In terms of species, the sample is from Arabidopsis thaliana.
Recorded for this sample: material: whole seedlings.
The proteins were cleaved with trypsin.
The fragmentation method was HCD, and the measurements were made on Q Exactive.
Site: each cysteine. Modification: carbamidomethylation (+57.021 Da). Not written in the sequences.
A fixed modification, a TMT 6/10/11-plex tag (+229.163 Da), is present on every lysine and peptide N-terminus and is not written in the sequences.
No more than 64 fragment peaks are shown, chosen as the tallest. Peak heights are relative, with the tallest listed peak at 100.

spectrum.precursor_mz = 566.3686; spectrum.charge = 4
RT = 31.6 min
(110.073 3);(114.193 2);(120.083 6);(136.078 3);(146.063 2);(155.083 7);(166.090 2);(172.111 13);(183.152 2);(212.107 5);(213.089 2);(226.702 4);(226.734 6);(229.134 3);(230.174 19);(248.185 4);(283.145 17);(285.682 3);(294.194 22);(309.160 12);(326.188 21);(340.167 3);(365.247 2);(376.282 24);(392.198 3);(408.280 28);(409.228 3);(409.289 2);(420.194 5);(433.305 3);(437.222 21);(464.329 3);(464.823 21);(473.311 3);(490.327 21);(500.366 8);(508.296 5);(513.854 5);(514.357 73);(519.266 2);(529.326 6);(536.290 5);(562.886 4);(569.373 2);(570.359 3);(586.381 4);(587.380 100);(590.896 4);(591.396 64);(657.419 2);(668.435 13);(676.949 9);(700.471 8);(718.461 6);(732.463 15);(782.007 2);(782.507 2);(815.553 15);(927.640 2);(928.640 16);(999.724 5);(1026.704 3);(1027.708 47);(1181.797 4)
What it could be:
1. KIDIVPGPGQVIPNK [firm]
Calculated mass: 2261.4080 Da
Precursor mass error: +16.5 ppm
Cleavages seen: 11 of 14
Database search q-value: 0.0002
Order not shown by the fragments: K1-D3, P8-G9
Ions assigned: y3 (587.380), b5++ (514.357), b7++ (591.396), b5 (1027.708), b3++ (408.280), y1 (376.282), y3++ (294.194), b4++ (464.823), y2 (490.327), int. PGPGQ (437.222), intact tag (230.174), int. PGQ (283.145), b4 (928.640), b10++ (732.463), b3 (815.553), b9++ (668.435), int. PGPG (309.160), y4 (700.471), int. PG (155.083), int. PN (212.107), a5 (999.724), int. PGPGQV (536.290), b6++ (562.886), int. GPGQ (340.167), y3-NH3 (570.359), y3-NH3++ (285.682), y3-H2O (569.373), y5-NH3 (782.507), b11++ (782.007)